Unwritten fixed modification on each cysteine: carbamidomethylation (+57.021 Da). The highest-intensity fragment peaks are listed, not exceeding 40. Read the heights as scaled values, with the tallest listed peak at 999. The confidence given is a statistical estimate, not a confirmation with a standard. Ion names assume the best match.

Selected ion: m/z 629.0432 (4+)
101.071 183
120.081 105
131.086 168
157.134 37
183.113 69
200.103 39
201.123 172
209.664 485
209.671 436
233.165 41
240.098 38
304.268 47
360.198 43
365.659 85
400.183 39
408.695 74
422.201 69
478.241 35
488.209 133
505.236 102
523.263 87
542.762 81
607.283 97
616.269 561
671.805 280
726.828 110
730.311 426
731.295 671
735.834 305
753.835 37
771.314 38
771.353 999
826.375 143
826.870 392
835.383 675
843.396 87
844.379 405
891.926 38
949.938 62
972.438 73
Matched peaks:
- 360.20: y3+
- 523.26: y4+
- 478.24: y7++
- 542.76: y8++
- 607.28: y9++
- 671.81: y10++
- 735.83: y11++
- 771.35: y12++
- 835.38: y13++
- 891.93: y14++
- 488.21: b4+
- 616.27: b5+
- 730.31: b6+
- 365.66: b6++
- 843.40: b7+
- 422.20: b7++
- 726.83: y11-H2O++
- 826.87: y13-NH3++
- 826.38: b7-NH3+
- 200.10: int. QA
- 101.07: imm(Q)
- 120.08: imm(F)
Plausible peptides:
1. DRDTQNLQAQEEEREFYNAR selected as M+1, probability 90%
Formula: C103H158N34O40
Backbone bonds with an ion: 12 of 19
From protein: Smad nuclear-interacting protein 1 (SNIP1, Q8TAD8)

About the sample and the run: The sample was prepared from Homo sapiens. The digestion used trypsin. MS2 fragmentation method: HCD.